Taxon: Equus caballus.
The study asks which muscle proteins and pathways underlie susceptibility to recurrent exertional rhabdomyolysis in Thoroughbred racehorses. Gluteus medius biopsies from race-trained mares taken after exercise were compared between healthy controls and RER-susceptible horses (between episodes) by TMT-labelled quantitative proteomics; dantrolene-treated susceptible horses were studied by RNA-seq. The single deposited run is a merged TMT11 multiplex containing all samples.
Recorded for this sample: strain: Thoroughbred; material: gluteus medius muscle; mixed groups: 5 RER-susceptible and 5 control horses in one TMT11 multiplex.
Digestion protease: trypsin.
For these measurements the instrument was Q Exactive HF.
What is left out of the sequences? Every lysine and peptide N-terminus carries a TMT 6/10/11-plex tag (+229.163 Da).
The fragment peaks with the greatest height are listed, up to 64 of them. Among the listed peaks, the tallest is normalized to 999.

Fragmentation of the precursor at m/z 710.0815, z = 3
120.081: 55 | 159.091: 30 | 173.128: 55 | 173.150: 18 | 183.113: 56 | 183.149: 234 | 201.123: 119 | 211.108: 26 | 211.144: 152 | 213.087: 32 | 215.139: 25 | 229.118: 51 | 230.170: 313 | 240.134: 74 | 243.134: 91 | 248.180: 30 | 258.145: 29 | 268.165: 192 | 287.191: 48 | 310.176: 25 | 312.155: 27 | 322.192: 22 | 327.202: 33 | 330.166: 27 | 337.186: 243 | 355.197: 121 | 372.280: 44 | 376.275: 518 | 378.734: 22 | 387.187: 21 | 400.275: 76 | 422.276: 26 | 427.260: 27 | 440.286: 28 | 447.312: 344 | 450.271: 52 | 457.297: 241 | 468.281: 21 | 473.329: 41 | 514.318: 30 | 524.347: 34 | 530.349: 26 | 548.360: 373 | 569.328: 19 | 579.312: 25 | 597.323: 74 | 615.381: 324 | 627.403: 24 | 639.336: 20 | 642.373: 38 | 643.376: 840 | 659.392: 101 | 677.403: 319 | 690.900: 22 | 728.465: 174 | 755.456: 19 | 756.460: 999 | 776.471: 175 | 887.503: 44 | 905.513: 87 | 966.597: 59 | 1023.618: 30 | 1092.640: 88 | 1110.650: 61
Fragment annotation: 756.46 [b5], 643.38 [b4], 376.28 [y1], 548.36 [y3], 447.31 [y2], 615.38 [a4], 677.40 [y4], 230.17 [whole tag], 457.30 [b3], 183.15 [internal IP-CO], 268.17 [internal PLG], 776.47 [y5], 728.47 [a5], 211.14 [internal IP], 355.20 [internal PLGS], 201.12 [internal SL], 659.39 [y4-H2O], 243.13 [internal LE], 1092.64 [b9-H2O], 905.51 [y6], 400.28 [b2], 597.32 [internal PLGSLE], 240.13 [internal LGS-H2O], 1110.65 [b9], 966.60 [b7], 183.11 [internal SL-H2O], 173.13 [internal SL-CO], 229.12 [internal EV], 287.19 [b1], 372.28 [a2], 887.50 [y6-H2O], 1023.62 [b8], 159.09 [immonium W], 258.15 [internal LGS], 330.17 [internal SLE], 312.16 [internal SLE-H2O], 530.35 [y3-H2O], 211.11 [internal EV-H2O], 215.14 [internal LE-CO], 468.28 [internal PLGSL], 387.19 [internal GSLE]
Peptide call: GIGWIPLGSLEVETAK
How sure: 0.99
Modified residues: only the fixed ones; Calculated mass: 2127.2345 Da; Precursor error: -5.6 ppm; Cleavages seen: 14 of 15; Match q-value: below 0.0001; Protein: Nebulin (NEB, F6U1P4)